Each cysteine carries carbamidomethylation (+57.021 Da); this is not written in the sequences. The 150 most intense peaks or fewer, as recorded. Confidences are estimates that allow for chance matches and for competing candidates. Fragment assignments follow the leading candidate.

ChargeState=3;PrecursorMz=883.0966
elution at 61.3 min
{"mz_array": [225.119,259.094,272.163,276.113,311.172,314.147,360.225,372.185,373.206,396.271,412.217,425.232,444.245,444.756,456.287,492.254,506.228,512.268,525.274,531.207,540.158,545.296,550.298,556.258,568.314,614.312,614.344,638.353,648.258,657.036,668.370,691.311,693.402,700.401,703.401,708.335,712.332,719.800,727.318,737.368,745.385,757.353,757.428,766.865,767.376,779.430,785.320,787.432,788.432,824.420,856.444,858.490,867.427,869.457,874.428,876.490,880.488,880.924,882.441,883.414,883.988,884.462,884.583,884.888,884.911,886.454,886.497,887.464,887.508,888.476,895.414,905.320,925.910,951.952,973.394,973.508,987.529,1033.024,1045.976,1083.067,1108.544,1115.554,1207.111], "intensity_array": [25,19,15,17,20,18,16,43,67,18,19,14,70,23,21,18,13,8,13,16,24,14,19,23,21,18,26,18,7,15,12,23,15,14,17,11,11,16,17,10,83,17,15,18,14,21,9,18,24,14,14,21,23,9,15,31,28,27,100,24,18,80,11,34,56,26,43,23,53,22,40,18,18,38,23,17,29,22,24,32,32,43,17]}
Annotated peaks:
* 373.206 = y3
* 444.245 = y4
* 614.344 = y6
* 745.385 = y7
* 858.490 = y8
* 987.529 = y9
* 787.432 = b7
* 886.497 = b8
* 757.353 = y14-H2O++
* 869.457 = b8-NH3
Assignment: TPSLFQLVDDTQDAEELMGLAPEK
Confidence in the match: 90%
Explained intensity: 19%
Backbone bonds with an ion: 8 of 23
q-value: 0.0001
Observed mass: 2646.268 Da

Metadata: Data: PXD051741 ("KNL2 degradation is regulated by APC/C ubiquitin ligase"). Organism(s): Arabidopsis thaliana. The sample: extract: IgG bead affinity purification, in-gel tryptic digest. The proteins were cleaved with trypsin. The experiment used maXis as its mass spectrometer.